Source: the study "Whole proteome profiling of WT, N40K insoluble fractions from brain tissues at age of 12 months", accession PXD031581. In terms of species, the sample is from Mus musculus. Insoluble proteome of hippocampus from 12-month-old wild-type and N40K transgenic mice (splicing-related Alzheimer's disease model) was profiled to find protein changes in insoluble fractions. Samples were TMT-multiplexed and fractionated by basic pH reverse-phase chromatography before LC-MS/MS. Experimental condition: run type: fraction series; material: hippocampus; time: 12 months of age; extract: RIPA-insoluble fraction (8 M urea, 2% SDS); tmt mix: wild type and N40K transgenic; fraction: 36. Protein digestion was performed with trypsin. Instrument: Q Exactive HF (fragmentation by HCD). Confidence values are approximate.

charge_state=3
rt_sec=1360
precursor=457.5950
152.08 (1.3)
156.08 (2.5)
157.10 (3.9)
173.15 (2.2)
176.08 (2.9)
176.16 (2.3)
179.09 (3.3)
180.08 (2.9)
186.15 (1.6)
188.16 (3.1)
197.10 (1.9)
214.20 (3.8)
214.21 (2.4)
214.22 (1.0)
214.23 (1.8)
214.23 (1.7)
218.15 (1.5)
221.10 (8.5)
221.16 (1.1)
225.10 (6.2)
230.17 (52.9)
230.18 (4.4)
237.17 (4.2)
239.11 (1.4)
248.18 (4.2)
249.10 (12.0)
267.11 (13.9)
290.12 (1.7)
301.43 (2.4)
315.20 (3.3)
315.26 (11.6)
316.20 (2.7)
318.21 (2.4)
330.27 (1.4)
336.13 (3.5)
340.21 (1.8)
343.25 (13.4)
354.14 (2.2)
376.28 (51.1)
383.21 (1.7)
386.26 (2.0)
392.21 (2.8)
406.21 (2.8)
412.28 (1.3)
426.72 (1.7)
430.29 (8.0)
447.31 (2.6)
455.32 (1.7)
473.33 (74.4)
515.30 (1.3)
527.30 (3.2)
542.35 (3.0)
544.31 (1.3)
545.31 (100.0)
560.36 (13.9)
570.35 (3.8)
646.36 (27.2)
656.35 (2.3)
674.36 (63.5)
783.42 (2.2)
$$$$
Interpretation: [TMT6plex]-ISN[Deamidated]EHSPK[TMT6plex] 99%
Mods: a TMT 6/10/11-plex tag on the N-terminus, deamidation on N3 and a TMT 6/10/11-plex tag on K8 | Chemical formula: C54[13C]8H101N13[15N]2O19 | Share of listed intensity explained: 84% | Cleavages seen: 7 of 7 | Measured neutral mass: 1369.763 Da | Residues the ladder does not order: none
Marked peaks:
ion	m/z
y1	376.28
y2	473.33
y2++	237.17
y3	560.36
b1	343.25
b2	430.29
b3	545.31
b4	674.36
b5++	406.21
y2-H2O	455.32
y3-H2O	542.35
y4-H2O++	340.21
b2-H2O	412.28
b3-H2O	527.30
b4-H2O	656.35
a1	315.26
a4	646.36
internal HS-CO	197.10
internal HS	225.10
internal EH-CO	239.11
internal EH-H2O	249.10
internal EH	267.11
internal EHS-H2O	336.13
internal EHS	354.14
intact tag	230.17